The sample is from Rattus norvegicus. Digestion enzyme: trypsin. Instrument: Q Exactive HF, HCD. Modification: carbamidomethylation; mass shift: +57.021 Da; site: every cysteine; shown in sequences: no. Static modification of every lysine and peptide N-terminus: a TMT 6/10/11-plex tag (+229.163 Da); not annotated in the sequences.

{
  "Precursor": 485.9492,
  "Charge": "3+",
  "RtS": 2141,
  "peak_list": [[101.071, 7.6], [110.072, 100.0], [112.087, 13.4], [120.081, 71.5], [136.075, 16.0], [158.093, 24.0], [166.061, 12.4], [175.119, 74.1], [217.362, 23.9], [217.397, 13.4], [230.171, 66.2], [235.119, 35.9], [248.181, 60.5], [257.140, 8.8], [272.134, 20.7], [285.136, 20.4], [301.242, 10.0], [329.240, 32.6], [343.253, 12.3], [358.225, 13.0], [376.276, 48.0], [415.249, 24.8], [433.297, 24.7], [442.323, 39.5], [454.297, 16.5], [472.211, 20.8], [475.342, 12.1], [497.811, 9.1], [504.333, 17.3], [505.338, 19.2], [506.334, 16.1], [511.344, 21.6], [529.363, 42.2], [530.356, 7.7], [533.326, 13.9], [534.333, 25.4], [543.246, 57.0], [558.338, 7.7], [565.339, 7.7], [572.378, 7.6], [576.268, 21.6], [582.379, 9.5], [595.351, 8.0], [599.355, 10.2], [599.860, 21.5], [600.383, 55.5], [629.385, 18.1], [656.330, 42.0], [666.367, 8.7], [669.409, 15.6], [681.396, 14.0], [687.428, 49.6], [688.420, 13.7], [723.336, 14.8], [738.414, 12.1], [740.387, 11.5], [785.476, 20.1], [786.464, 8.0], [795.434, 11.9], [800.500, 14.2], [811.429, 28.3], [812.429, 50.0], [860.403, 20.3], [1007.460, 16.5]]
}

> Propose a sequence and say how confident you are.
LVTGSLLACHR
Conf.: confident, 99%

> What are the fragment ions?
* 110.072 = imm(H)
* 175.119 = y1
* 230.171 = intact tag
* 543.246 = y4
* 600.383 = b4
* 687.428 = b5
* 656.330 = y5
* 442.323 = b2
* 158.093 = y1-NH3
* 472.211 = y3
* 669.409 = b5-H2O
* 800.500 = b6
* 112.087 = imm(R-NH3)
* 343.253 = b1
* 582.379 = b4-H2O

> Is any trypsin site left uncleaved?
It has none.

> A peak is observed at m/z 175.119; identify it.
m/z 175.119 corresponds to y1, i.e. the last residue (R), charge 1+.

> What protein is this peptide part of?
ubiquitinyl hydrolase 1 (Usp24, A0A8I6A2B7), residues 688 to 698.